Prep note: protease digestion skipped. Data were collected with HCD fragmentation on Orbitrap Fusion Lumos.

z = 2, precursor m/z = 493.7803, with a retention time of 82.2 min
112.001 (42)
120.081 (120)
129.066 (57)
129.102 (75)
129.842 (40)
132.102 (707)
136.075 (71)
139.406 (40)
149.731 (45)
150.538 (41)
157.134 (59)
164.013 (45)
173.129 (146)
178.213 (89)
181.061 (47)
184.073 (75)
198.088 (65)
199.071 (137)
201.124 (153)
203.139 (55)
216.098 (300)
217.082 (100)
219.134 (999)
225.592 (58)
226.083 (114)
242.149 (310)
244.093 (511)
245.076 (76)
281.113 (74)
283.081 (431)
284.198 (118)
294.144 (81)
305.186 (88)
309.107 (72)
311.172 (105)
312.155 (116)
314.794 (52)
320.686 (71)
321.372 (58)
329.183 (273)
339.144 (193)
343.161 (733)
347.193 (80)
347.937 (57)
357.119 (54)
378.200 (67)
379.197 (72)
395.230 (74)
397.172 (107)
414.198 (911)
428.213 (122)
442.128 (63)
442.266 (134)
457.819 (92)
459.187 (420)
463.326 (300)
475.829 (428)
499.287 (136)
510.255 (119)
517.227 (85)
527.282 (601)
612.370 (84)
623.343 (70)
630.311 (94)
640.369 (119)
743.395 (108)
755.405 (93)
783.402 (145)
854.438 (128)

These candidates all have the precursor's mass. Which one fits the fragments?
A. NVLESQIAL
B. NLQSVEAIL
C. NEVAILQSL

Choose C, NEVAILQSL.

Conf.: near certain, 99%
Peak identities:
132.102 → y1
201.124 → y2-H2O
216.098 → a2
219.134 → y2
226.083 → b2-H2O
242.149 → internal LQ
244.093 → b2
284.198 → internal VAI
329.183 → y3-H2O
343.161 → b3
347.193 → y3
397.172 → b4-NH3
414.198 → b4
442.266 → y4-H2O
499.287 → a5
510.255 → b5-NH3
527.282 → b5
612.370 → a6
623.343 → b6-NH3
640.369 → b6